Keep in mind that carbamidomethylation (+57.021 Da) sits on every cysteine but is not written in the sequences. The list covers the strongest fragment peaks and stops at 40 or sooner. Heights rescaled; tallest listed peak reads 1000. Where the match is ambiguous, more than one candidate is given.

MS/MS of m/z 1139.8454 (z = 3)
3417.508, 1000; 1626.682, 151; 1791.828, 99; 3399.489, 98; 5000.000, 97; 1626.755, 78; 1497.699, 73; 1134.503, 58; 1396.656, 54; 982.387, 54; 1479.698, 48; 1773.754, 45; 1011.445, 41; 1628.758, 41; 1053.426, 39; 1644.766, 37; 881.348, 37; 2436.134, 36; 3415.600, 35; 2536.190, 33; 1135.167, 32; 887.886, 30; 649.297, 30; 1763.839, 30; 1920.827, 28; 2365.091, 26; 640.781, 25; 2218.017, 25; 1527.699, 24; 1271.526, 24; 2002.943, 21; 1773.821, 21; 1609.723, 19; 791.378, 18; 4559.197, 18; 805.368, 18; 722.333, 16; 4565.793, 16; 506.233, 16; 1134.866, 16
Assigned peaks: 881.348: y8; 982.387: y9; 1053.426: y10; 1271.526: y12; 1626.682: y16; 1773.754: y17; 1920.827: y18; 1011.445: y19^2; 649.297: b12^2; 1396.656: b13; 1497.699: b14; 1644.766: b15; 1791.828: b16; 2002.943: b18; 2218.017: b21; 2365.091: b22; 2436.134: b23; 640.781: b12-17^2; 1479.698: b14-18; 1626.755: b15-18; 1773.821: b16-18; 1763.839: a16; 3417.508: precursor
Peptide: QTFPGHESDINAVTFFPNGSAFATGSDDATCR
P(correct): 90%
PTMs: only the fixed ones; Calculated monoisotopic mass: 3416.5004 Da; Error: +4.1 ppm; Cleavages seen: 11 of 31; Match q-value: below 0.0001

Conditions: The analysed material came from Adineta vaga. Soluble protein extraction by Dounce lysis, dialysis, FASP tryptic digestion, nanoUHPLC (C18 25 cm) on timsTOF Pro (Bruker) nanoLC-MS/MS. Sample details: material: whole animal soluble protein extract. Proteolysis was carried out with trypsin. These spectra were measured on timsTOF Pro.